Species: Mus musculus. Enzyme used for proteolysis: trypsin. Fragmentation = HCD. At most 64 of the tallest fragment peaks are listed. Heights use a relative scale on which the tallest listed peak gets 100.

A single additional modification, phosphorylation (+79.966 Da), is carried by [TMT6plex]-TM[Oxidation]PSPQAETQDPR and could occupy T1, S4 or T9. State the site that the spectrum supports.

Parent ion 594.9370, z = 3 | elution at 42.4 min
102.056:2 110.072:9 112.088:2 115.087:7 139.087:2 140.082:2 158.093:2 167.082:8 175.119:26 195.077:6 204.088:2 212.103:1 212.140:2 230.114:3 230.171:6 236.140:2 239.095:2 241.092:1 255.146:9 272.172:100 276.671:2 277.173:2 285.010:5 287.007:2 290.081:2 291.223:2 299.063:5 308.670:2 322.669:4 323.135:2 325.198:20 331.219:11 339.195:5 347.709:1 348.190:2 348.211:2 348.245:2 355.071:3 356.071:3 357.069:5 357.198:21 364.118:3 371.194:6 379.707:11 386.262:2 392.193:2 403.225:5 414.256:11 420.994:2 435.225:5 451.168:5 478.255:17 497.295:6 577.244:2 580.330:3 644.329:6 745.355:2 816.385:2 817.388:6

The signal assigned to b1+ at 331.219 and b2+ at 478.255 is compatible with S4 and not with T1. There is a fit between y6+ at 745.355 and y7+ at 816.385 and S4, and none between y6+ at 745.355 and y7+ at 816.385 and T9. The peptide is [TMT6plex]-TM[Oxidation]PS[Phospho]PQAETQDPR, with the modification on S4.

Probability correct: 0.99
Fragment annotation:
| m/z | ion |
|---|---|
| 175.119 | y1+ |
| 272.172 | y2+ |
| 745.355 | y6+ |
| 816.385 | y7+ |
| 331.219 | b1+ |
| 478.255 | b2+ |
| 158.093 | y1-NH3+ |
| 255.146 | y2-NH3+ |
| 414.256 | b2-CH4SO+ |
| 644.329 | b4-H3PO4+ |
| 212.103 | int. TQ-H2O |
| 230.114 | int. TQ |
| 102.056 | Imm-E |
| 112.088 | Imm-R-NH3 |
| 230.171 | tag ion |